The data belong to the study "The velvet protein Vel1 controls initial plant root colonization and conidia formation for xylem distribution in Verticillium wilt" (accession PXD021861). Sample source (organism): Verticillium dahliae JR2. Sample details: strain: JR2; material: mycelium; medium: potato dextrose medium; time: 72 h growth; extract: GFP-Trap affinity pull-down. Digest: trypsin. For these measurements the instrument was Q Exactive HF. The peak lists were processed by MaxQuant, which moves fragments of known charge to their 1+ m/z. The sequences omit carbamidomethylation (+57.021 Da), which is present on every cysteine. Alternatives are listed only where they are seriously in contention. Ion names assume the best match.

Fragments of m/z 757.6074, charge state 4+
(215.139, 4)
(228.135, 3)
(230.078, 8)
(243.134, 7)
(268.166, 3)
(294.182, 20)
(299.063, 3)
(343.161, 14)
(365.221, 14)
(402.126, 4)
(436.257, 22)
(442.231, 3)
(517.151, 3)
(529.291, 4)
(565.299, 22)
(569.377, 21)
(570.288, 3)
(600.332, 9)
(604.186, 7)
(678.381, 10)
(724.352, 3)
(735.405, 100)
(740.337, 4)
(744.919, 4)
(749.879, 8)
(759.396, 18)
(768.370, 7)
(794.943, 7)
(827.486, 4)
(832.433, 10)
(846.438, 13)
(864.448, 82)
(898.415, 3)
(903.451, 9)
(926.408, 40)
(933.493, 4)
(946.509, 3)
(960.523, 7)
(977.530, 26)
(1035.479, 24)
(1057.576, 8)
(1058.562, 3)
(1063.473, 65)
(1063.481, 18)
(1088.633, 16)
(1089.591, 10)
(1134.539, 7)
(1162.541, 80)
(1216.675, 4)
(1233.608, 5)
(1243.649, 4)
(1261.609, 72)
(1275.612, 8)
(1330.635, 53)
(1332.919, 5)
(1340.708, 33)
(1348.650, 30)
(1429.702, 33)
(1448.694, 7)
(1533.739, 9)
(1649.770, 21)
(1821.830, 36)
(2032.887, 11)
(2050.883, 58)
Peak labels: 215.139 is int. LE-CO, 230.078 is int. DN, 243.134 is int. LE, 294.182 is y2, 343.161 is int. NDL, 365.221 is y3, 402.126 is int. DGDN, 436.257 is y4, 565.299 is y5, 678.381 is y6, 724.352 is b12++, 735.405 is y7, 740.337 is b6, 846.438 is y8-H2O, 864.448 is y8, 898.415 is a7, 926.408 is b7, 977.530 is y9, 1035.479 is a8, 1063.473 is b8, 1162.541 is b9, 1261.609 is b10, 1330.635 is b11-H2O, 1348.650 is b11, 1429.702 is b12-H2O, 1649.770 is b14, 1821.830 is b16, 2032.887 is b18-H2O, 2050.883 is b18
Plausible peptides:
1. RYEAYGWHVVSVSDGDNDLEGIEAAFK: 99%
Precursor error: -1.4 ppm | Share of listed intensity explained: 76% | Bonds covered: 17 of 26 | Organism: Verticillium dahliae | Neutral mass: 3026.400 Da | Order not fixed by the main ion series: R1-G6, S13-D14, G15-D16, N17-D18, F26-K27